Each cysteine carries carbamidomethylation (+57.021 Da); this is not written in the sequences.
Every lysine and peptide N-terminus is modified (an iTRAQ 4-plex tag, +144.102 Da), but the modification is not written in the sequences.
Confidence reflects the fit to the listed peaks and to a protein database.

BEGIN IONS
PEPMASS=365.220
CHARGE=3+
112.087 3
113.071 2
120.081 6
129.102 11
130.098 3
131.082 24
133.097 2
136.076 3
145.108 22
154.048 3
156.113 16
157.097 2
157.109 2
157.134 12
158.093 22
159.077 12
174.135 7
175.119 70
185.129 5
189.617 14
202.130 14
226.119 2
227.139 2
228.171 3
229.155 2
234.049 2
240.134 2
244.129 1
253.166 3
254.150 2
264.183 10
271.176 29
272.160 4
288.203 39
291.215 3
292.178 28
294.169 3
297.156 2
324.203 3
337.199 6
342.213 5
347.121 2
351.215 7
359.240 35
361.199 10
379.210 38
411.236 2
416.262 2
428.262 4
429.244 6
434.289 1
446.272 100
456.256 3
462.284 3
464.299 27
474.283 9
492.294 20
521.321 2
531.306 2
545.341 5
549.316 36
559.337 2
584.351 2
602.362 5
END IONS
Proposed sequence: FSLGVSALR - high, 99%
Modifications: only the fixed ones
Elemental formula: C47[13C]3H84N13[15N]O13
Calculated mass: 1092.6413 Da
Explained intensity: 85%
Cleavages seen: 8 of 8
Measured neutral mass: 1092.638 Da
Order not shown by the fragments: none
Matched peaks: y4 446.272, y1 175.119, y2 288.203, b2 379.210, b4 549.316, y3 359.240, y2-NH3 271.176, b1 292.178, a3 464.299, internal SA-CO 131.082, intact tag 145.108, y1-NH3 158.093, b3 492.294, internal SA 159.077, internal AL-CO 157.134, internal GV-CO 129.102, a1 264.183, b2-H2O 361.199, b3-H2O 474.283, a2 351.215, Imm-F 120.081, y4-NH3 429.244, y6 602.362, y3-NH3 342.213, y5 545.341, internal AL 185.129, y4-H2O 428.262, internal SAL 272.160, Imm-R-NH3 112.087, y1-H2O 157.109, a4 521.321, internal SAL-H2O 254.150, internal GV 157.097, b4-H2O 531.306, y6-H2O 584.351, internal GVS-H2O 226.119, internal GVS 244.129

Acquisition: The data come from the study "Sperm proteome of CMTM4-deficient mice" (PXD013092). Species sampled: Mus musculus. The sample: material: sperm; itraq mix: Cmtm4 knockout and wild type. Cleavage enzyme: trypsin. Instrument | Q Exactive.